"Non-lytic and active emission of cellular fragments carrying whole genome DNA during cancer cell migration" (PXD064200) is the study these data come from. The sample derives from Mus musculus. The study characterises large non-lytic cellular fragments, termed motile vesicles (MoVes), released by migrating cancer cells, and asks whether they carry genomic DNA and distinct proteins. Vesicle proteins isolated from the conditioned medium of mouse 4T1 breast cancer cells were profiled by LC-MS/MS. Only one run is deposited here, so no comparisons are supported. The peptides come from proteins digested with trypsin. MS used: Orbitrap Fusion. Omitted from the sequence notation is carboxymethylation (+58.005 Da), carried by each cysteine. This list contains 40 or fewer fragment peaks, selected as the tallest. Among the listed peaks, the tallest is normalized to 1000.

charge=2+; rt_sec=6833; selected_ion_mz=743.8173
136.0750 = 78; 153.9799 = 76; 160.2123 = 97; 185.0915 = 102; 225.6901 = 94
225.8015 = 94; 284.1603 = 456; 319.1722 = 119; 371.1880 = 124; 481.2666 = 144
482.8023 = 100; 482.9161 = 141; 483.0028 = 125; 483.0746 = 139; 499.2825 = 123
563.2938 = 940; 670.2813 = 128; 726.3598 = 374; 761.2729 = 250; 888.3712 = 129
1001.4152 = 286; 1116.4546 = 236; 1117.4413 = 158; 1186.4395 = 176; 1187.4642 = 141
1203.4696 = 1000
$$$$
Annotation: y3 +SGR at 319.1722; y5 +PF at 563.2938; y6 +Y at 726.3598; y8 +NC at 1001.4152; y9 +D at 1116.4546; y10 +S at 1203.4696; b2 +(+27.99)-GV at 185.0915; b3 +V at 284.1603; b4 +S at 371.1880; b7 +DNC at 761.2729; y10-NH3 at 1186.4395; imm(Y) at 136.0750
ID: (+27.99)-GVVSDNCYPFSGR (90%)
Modified residues: formylation on the N-terminus
Formula: C63H91N17O23S
Theoretical neutral mass: 1485.6194 Da
Error: +0.4 ppm
Share of listed intensity explained: 71%
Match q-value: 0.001
Measured neutral mass: 1485.620 Da
Residues the ladder does not order: G1-V2, N6-C7, P9-F10, S11-R13